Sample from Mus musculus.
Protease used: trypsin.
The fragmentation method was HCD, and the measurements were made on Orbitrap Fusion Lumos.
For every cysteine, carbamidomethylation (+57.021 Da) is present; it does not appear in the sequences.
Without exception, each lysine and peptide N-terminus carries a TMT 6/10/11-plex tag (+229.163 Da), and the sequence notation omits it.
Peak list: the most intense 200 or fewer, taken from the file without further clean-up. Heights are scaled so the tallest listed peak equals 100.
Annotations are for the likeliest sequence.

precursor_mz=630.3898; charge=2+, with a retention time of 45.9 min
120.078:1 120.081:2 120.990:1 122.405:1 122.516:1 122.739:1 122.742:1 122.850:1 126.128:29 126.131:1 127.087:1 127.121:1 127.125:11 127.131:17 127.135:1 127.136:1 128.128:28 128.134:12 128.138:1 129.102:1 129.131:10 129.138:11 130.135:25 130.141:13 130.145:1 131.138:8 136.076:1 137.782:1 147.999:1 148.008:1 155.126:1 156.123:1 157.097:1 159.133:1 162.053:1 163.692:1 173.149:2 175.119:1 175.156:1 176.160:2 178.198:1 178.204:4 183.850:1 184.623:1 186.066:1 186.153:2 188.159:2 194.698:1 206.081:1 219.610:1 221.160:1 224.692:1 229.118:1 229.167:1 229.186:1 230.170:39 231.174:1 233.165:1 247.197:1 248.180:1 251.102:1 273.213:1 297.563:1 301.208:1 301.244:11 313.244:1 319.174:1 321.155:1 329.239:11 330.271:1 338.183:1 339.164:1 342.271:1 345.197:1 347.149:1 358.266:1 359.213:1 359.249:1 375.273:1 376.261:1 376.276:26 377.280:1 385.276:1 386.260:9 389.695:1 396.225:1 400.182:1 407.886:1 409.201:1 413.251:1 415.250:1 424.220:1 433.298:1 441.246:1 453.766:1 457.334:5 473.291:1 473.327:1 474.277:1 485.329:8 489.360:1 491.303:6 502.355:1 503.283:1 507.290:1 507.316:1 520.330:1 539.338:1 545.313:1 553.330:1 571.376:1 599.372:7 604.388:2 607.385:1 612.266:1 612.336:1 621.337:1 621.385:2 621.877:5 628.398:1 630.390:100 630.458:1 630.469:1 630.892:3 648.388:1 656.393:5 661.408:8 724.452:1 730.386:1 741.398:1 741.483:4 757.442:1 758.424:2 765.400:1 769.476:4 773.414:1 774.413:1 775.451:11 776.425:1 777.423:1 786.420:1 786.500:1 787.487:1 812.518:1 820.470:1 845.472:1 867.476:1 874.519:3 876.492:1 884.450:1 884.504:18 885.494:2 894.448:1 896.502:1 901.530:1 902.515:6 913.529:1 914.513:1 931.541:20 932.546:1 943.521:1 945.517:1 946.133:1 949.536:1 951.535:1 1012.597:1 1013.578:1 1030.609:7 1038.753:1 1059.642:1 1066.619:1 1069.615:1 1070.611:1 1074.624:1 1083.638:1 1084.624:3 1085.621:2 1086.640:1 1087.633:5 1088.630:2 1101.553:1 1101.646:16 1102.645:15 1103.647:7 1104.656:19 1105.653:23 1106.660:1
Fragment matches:
m/z 630.390: p^2
m/z 230.170: tag ion
m/z 126.128: reporter ion
m/z 128.128: reporter ion
m/z 376.276: y1
m/z 130.135: reporter ion
m/z 931.541: y7
m/z 884.504: b7
m/z 127.131: reporter ion
m/z 130.141: reporter ion
m/z 128.134: reporter ion
m/z 127.125: reporter ion
m/z 329.239: b1
m/z 301.244: a1
m/z 775.451: y5
m/z 129.138: reporter ion
m/z 129.131: reporter ion
m/z 386.260: b2
m/z 661.408: y4
m/z 131.138: reporter ion
m/z 485.329: b3
m/z 599.372: b4
m/z 491.303: y2
m/z 457.334: a3
m/z 656.393: b5
m/z 621.877: p-NH3^2
m/z 769.476: b6
m/z 741.483: a6
m/z 874.519: y6
m/z 630.892: p^2 M+1
m/z 758.424: y5-NH3
m/z 604.388: y3
m/z 621.385: p-H2O^2
m/z 914.513: y7-NH3
m/z 571.376: a4
m/z 867.476: b7-NH3
m/z 628.398: a5
m/z 359.249: y1-NH3
m/z 913.529: y7-H2O
m/z 474.277: y2-NH3
m/z 129.102: internal-GV-CO
m/z 757.442: y5-H2O
m/z 358.266: a2
m/z 377.280: y1 M+1
m/z 130.145: reporter ion
m/z 932.546: y7 M+1
m/z 127.135: reporter ion
m/z 400.182: internal-NGLD
m/z 229.118: internal-LD
m/z 231.174: tag ion M+1
m/z 126.131: reporter ion
m/z 127.121: reporter ion
m/z 128.138: reporter ion
m/z 473.291: y2-H2O
m/z 127.136: reporter ion
m/z 157.097: internal-GV
Match: VGVNGLDK
Estimated probability: 99%
Modified residues: only the fixed ones
Calculated mass: 1258.7651 Da
Intensity explained: 74%
Cleavages seen: 7 of 7
Protein's organism: Mus musculus
Measured neutral mass: 1258.765 Da